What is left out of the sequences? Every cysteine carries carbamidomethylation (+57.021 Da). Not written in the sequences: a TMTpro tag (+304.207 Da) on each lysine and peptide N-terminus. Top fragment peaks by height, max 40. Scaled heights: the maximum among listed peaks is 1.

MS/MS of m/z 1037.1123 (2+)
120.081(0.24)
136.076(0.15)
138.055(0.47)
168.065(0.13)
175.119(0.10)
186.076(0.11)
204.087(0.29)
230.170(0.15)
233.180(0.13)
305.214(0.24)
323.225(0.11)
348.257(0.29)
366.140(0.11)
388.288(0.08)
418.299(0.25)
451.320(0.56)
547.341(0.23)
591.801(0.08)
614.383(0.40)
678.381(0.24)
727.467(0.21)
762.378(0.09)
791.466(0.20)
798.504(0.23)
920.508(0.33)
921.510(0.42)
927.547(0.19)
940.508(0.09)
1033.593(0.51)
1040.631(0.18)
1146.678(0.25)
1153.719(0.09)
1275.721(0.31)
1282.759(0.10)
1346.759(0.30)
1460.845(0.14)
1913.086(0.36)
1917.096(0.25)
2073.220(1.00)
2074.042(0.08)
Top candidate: LEMLEIIEAIYK
Posterior probability: 99%
PTMs: only the fixed ones; Theoretical neutral mass: 2072.2088 Da; Error: +0.6 ppm; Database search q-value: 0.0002; Observed mass: 2072.210 Da; Order not shown by the fragments: none
Fragment ions: {"y(1)": 451.320, "y(2)": 614.383, "y(3)": 727.467, "y(4)": 798.504, "y(5)": 927.547, "y(6)": 1040.631, "y(7)": 1153.719, "y(8)": 1282.759, "b(1)": 418.299, "b(2)": 547.341, "b(3)": 678.381, "b(4)": 791.466, "b(5)": 920.508, "b(6)": 1033.593, "b(7)": 1146.678, "b(8)": 1275.721, "b(9)": 1346.759, "parent": 2073.220, "Y immonium": 136.076, "cleaved tag": 305.214}

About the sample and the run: This one is from Rattus norvegicus. Conditions of this sample: material: hippocampus; time: aged (70 weeks old at start); tmt mix: ethanol gavage and water gavage rats; fraction: 14. Digestion of the proteins employed trypsin. Instrument | Q Exactive HF.